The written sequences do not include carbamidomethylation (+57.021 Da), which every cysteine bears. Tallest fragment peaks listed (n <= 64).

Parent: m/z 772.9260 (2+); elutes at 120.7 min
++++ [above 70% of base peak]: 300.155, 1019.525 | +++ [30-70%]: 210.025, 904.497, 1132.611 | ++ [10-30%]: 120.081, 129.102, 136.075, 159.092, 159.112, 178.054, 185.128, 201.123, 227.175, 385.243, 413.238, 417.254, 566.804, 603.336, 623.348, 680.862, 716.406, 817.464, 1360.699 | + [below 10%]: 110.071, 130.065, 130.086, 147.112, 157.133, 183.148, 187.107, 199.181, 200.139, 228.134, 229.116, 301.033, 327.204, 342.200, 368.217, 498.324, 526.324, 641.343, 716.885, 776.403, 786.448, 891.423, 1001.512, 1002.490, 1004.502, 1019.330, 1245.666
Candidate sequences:
1. LADLLDSTLWNRK: confident
Modified residues: none | Molecular formula: C69H113N19O21 | Precursor mass error: +1.0 ppm | Intensity explained: 75% | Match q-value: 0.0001 | Observed mass: 1543.837 Da
Assignments:
129.10 → y1-H2O
130.09 → y1-NH3
147.11 → y1
157.13 → a2
159.09 → W immonium
185.13 → b2
199.18 → LL-CO internal
201.12 → DL-CO internal
227.18 → LL internal
229.12 → DL internal
300.16 → b3
342.20 → DLL internal
385.24 → a4
413.24 → b4
417.25 → y3
498.32 → a5
526.32 → b5
566.80 → y9^2
603.34 → y4
623.35 → y10^2
641.34 → b6
680.86 → y11^2
716.41 → y5
817.46 → y6
904.50 → y7
1001.51 → y8-H2O
1002.49 → y8-NH3
1019.53 → y8
1132.61 → y9
1360.70 → y11

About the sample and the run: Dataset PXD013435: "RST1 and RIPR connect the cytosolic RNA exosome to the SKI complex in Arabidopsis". The sample was taken from Arabidopsis thaliana. Sample details: strain: Col-0; material: flower buds. Enzymatic digestion was performed using trypsin. The instrument used was Q Exactive.